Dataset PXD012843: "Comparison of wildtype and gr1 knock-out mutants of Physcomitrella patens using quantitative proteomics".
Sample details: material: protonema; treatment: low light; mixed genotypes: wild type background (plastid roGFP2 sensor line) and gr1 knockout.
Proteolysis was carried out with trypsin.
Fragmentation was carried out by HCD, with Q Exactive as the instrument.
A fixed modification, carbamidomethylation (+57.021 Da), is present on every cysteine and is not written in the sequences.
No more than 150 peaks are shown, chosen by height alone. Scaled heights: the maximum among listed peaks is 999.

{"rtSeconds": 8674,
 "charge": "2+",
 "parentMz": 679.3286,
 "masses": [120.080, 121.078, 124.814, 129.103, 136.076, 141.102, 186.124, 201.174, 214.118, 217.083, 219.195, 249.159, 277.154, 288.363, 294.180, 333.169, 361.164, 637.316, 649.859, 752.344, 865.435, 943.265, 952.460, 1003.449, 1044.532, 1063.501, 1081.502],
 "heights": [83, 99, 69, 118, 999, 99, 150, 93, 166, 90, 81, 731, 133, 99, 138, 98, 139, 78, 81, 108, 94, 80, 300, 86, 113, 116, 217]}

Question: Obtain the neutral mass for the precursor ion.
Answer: 1356.643 Da; that is (m/z − 1.00728) times 2.

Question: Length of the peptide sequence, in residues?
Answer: 11 residues long.

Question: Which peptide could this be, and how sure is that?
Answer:
  YLESLDVEDFK [high]

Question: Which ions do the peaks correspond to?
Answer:
294.180	y2
637.316	y5
752.344	y6
865.435	y7
952.460	y8
1081.502	y9
277.154	b2
129.103	y1-H2O
1063.501	y9-H2O
249.159	a2
217.083	int(ES)
120.080	imm F
136.076	imm Y

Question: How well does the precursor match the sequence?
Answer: Since the calculated m/z is 679.3297, the error works out to -1.7 ppm.

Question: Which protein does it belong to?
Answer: Nucleosome assembly protein family (LOC112295532, A0A7I4BJT6), residues 99 to 109.

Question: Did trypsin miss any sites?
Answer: No missed cleavages.

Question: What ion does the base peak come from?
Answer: Assignment for m/z 136.076: imm Y, i.e. the immonium ion of tyrosine.